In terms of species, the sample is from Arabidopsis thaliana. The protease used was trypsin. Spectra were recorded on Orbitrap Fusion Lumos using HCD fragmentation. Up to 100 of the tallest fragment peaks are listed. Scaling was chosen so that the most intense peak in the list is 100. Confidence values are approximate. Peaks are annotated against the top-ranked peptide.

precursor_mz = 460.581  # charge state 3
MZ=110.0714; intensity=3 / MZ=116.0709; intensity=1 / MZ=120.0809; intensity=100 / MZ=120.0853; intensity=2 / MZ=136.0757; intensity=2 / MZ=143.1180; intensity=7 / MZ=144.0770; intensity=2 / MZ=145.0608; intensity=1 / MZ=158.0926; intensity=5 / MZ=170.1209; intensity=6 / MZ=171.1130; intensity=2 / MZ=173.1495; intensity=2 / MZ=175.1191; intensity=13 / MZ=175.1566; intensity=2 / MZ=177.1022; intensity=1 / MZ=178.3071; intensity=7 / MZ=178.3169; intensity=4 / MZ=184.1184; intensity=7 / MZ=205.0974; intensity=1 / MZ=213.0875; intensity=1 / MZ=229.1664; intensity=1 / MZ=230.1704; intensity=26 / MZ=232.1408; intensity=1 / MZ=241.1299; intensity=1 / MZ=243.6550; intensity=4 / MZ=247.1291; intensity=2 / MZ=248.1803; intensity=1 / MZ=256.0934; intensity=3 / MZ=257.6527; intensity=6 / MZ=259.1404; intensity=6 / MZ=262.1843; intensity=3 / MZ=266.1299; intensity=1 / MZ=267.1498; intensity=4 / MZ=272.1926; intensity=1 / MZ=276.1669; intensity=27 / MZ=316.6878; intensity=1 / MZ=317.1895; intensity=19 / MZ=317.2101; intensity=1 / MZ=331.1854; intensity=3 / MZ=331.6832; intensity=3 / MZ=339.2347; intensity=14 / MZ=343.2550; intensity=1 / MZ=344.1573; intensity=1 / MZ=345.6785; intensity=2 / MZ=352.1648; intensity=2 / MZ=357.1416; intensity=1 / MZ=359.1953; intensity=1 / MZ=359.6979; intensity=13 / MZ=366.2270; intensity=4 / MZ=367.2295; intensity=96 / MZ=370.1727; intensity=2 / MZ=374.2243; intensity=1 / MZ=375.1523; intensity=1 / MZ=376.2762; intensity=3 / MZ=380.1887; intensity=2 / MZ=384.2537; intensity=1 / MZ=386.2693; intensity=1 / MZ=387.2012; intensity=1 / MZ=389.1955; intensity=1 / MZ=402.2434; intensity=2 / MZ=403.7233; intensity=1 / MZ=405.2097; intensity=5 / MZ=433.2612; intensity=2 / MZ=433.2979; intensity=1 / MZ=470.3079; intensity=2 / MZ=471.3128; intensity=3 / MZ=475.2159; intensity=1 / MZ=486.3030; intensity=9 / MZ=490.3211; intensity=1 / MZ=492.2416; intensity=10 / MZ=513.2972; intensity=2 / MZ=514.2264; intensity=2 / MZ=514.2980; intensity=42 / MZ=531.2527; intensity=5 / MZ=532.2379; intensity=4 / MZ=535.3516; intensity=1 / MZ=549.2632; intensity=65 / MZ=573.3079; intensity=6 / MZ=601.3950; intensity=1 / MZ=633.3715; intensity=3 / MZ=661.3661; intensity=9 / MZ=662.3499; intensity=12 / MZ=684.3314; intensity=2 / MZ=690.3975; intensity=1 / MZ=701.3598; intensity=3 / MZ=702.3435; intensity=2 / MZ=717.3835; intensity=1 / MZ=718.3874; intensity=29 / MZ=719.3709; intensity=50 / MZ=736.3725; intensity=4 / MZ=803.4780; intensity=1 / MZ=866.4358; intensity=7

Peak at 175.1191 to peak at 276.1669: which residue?
Difference 101.0478, in line with threonine (T) (residue mass 101.0477).

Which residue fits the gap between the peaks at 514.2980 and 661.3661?
Difference 147.0681, in line with phenylalanine (F) (residue mass 147.0684).

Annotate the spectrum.
immonium F = 120.0809, b1 = 367.2295, y5 = 549.2632, y7 = 719.3709, b2 = 514.2980, b4 = 718.3874, y2 = 276.1669, intact tag = 230.1704, a1 = 339.2347, b4^2 = 359.6979, y1 = 175.1191, y6 = 662.3499, y4 = 492.2416, a2 = 486.3030, b3 = 661.3661, y8 = 866.4358, b1^2 = 184.1184, internal-GL-CO = 143.1180, y2-NH3 = 259.1404, b2^2 = 257.6527, y5-H2O = 531.2527, y3 = 405.2097, y1-NH3 = 158.0926, y5-NH3 = 532.2379, a3 = 633.3715, b3^2 = 331.1854, y7-H2O = 701.3598, immonium H = 110.0714, y7-NH3 = 702.3435, internal-GL = 171.1130, internal-FFG = 352.1648, internal-FG-CO = 177.1022, internal-GS = 145.0608, a4 = 690.3975, y5-H2O^2 = 266.1299, y4-NH3 = 475.2159, internal-FG = 205.0974, y3-H2O = 387.2012, internal-GSET = 375.1523

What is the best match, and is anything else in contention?
- [TMT6plex]-HFFGLGSETR | 0.99

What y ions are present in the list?
y1, y2, y3, y4, y5, y6, y7 and y8.